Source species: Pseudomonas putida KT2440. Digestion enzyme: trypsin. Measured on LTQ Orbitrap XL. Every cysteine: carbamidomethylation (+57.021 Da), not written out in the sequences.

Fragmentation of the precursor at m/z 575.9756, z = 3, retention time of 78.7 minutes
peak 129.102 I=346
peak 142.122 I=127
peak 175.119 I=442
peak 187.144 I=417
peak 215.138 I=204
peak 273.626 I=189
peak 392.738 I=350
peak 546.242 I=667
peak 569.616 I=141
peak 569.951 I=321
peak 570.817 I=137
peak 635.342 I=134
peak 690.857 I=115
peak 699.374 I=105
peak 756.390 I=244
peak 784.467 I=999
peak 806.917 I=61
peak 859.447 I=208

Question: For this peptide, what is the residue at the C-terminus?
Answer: Arginine (R)

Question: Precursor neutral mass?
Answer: 1724.905 Da, where the mass equals 3 times (m/z − 1.00728).

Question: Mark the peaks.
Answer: 175.119 [y1], 187.144 [a2], 215.138 [b2], 392.738 [y7²⁺], 570.817 [y10²⁺], 635.342 [y11²⁺], 690.857 [y12-NH3²⁺], 699.374 [y12²⁺], 756.390 [y13²⁺], 784.467 [y7], 806.917 [y14²⁺]

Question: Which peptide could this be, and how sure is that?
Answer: LTNQEDQLPAKDVVR
Confidence in the match: 0.99

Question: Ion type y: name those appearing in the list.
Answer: y1, y7, y10, y11, y12, y13 and y14.

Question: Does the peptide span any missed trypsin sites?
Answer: 1, after K11.

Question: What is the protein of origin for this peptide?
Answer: Protein translocase subunit SecD (secD, Q88PL5), residues 80 to 94.